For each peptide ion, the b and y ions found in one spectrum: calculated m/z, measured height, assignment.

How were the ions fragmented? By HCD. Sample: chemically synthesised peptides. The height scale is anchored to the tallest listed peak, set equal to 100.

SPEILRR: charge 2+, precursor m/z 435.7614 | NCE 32
* 175.12; 100.0 y1
* 185.09; 27.0 b2
* 279.20; 23.0 y4^2
* 314.13; 27.0 b3
* 392.25; 58.0 y6^2
* 444.30; 9.0 y3
* 557.39; 17.0 y4
* 686.43; 14.0 y5
* 696.40; 13.0 b6

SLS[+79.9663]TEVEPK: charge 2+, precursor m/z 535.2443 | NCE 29
* 147.11; 42.0 y1
* 201.12; 9.0 b2
* 244.17; 100.0 y2
* 373.21; 33.0 y3
* 472.28; 18.0 y4
* 601.32; 19.0 y5
* 702.37; 23.0 y6

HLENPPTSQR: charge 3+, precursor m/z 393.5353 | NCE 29
* 175.12; 47.0 y1
* 251.15; 70.0 b2
* 294.66; 10.0 y5^2
* 343.19; 11.0 y6^2
* 380.19; 19.0 b3
* 390.21; 32.0 y3
* 491.26; 57.0 y4
* 494.24; 88.0 b4
* 588.31; 100.0 y5

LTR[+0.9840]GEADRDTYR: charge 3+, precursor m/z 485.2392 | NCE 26
* 175.12; 2.0 y1
* 215.14; 19.0 b2
* 355.68; 5.0 y5^2
* 372.22; 1.0 b3
* 413.20; 1.0 y6^2
* 439.23; 4.0 y3
* 448.71; 7.0 y7^2
* 513.24; 4.0 y8^2
* 541.75; 100.0 y9^2
* 620.29; 48.0 y10^2
* 640.30; 2.0 b11^2
* 670.81; 36.0 y11^2

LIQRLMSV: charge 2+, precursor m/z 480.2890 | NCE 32
* 118.09; 12.0 y1
* 205.12; 27.0 y2
* 227.18; 9.0 b2
* 256.17; 3.0 b4^2
* 312.71; 1.0 b5^2
* 336.16; 1.0 y3
* 511.34; 13.0 b4
* 605.34; 11.0 y5
* 624.42; 12.0 b5
* 733.40; 100.0 y6
* 755.46; 18.0 b6
* 842.49; 7.0 b7
* 846.49; 22.0 y7